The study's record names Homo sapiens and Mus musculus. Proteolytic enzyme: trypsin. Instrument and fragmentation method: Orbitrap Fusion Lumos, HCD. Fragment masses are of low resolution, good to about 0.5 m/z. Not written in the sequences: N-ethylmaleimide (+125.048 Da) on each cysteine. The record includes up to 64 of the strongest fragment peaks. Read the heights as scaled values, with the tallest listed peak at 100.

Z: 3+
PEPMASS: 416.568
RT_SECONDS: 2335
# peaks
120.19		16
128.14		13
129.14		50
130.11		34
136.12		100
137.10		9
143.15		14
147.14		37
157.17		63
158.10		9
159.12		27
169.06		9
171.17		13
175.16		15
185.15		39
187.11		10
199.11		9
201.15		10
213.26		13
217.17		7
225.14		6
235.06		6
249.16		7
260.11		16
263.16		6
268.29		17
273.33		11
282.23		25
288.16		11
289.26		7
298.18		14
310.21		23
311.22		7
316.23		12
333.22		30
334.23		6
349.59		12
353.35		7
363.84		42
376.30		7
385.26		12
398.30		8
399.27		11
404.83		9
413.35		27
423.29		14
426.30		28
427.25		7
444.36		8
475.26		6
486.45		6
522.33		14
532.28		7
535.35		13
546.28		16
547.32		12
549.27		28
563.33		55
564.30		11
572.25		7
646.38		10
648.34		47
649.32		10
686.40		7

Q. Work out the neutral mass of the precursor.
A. 1246.682 Da, i.e. (m/z − 1.00728) × 3.

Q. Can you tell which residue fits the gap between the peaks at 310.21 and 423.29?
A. The residue mass of leucine or isoleucine (L/I) is 113.08, which matches the gap of 113.08.

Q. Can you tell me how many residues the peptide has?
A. The peptide is 9 residues long.

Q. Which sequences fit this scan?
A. [+42.0106]-RLNHYVLYK (strong)

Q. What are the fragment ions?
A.
| m/z | ion |
|---|---|
| 129.14 | y1-H2O |
| 136.12 | imm. Y |
| 147.14 | y1 |
| 171.17 | a1 |
| 199.11 | b1 |
| 273.33 | b4-H2O++ |
| 282.23 | b4++ |
| 310.21 | y2 |
| 363.84 | b5++ |
| 398.30 | a3 |
| 413.35 | b6++ |
| 423.29 | y3 |
| 426.30 | b3 |
| 427.25 | b3 isotope |
| 522.33 | y4 |
| 563.33 | b4 |
| 564.30 | b4 isotope |

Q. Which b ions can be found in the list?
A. b1, b3, b4, b5 and b6.

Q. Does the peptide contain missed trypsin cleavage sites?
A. 1 (after R1).

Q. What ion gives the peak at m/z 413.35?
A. Assignment for m/z 413.35: b6++, i.e. the first 6 residues (RLNHYV), charge 2+.

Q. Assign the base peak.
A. The ion imm. Y gives the peak at m/z 136.12; it corresponds to the immonium ion of tyrosine.